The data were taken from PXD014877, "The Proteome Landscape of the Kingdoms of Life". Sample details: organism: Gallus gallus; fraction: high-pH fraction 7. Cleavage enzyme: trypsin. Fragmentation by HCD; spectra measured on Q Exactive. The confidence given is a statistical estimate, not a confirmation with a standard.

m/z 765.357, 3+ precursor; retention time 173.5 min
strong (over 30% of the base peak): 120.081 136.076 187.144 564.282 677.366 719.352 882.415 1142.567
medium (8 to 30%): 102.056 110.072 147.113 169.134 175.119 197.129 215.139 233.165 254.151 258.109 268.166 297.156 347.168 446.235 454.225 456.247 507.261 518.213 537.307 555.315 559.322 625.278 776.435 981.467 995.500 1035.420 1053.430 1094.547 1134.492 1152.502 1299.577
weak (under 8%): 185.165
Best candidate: ELHNMPDESVFIYC(cam)LVGDR
Estimated confidence: 0.99
Alternatives: none
Matched intensity: 59%; Bonds covered: 10 of 18; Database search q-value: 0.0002; Taxon: Gallus gallus; Precursor neutral mass: 2293.049 Da; Order not shown by the fragments: E1-M5, P6-S9, G17-D18
Ions assigned: a1 = 102.056, H immonium = 110.072, F immonium = 120.081, Y immonium = 136.076, y1 = 175.119, a2 = 215.139, y3 = 347.168, y4 = 446.235, b9-H2O 2+ = 518.213, y5 = 559.322, b5 = 625.278, y6 = 719.352, y7 = 882.415, y8 = 995.500, b9-H2O = 1035.420, b9 = 1053.430, b10-H2O = 1134.492, y9 = 1142.567, b10 = 1152.502, b11 = 1299.577
Likely interfering peptide: TLTGTVIDSGDGVTHVIPVAEGYVIGSC(cam)IK, 4+, precursor 765.40. Ions: y1 = 147.113, y4 = 507.261, y5 = 564.282, y6 = 677.366, y7 = 776.435